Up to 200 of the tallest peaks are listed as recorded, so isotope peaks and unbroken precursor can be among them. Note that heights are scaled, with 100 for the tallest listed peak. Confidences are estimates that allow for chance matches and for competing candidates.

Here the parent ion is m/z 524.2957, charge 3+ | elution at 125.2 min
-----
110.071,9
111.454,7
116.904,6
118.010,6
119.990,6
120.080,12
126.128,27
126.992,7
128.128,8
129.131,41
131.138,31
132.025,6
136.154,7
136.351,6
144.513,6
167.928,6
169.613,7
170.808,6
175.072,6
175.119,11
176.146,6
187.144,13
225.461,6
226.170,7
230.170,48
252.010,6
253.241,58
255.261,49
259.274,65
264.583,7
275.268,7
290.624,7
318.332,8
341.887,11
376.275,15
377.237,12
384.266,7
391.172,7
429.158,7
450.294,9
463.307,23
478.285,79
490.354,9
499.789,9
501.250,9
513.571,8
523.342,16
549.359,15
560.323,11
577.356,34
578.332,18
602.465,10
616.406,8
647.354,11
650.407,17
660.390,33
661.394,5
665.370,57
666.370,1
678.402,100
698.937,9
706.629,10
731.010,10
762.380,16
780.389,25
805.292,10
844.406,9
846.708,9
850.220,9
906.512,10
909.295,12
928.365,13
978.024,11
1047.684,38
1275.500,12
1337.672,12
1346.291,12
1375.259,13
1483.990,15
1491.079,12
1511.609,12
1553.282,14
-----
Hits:
1) [TMT6plex]-FTVTIDSDSK[TMT6plex] (confident)
Molecular formula: C64[13C]8H117N13[15N]2O23
Calculated monoisotopic mass: 1569.8656 Da
Error: -0.2 ppm
Protein: Uncharacterized protein (MGAL_10B012457, A0A8B6BGR1)
Measured neutral mass: 1569.865 Da
Residues the ladder does not order: none
Fragment annotation: imm. F at 120.080 | reporter ion at 126.128 | reporter ion at 128.128 | reporter ion at 129.131 | reporter ion at 131.138 | intact tag at 230.170 | y(1) at 376.275 | b(1) at 377.237 | a(2) at 450.294 | y(2) at 463.307 | b(2) at 478.285 | a(3) at 549.359 | y(3)-H2O at 560.323 | b(3) at 577.356 | y(3) at 578.332 | y(4)-H2O at 647.354 | a(4) at 650.407 | b(4)-H2O at 660.390 | b(4)-H2O M+1 at 661.394 | y(4) at 665.370 | y(4) M+1 at 666.370 | b(4) at 678.402 | y(5)-H2O at 762.380 | y(5) at 780.389 | b(6) at 906.512

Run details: The analysed material came from Mytilus galloprovincialis. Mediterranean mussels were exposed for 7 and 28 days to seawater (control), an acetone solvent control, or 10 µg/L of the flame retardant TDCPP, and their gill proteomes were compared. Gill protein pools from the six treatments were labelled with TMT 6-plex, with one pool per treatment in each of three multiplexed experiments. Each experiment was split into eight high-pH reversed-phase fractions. Conditions of this sample: run type: fraction series; material: gills; mixed conditions: control, solvent control (acetone) and TDCPP 10 µg/L at 7 and 28 days; extract: high pH reversed-phase peptide fraction; fraction: fraction 5. Proteolytic enzyme: trypsin. Mass spectrometer used: LTQ Orbitrap Elite.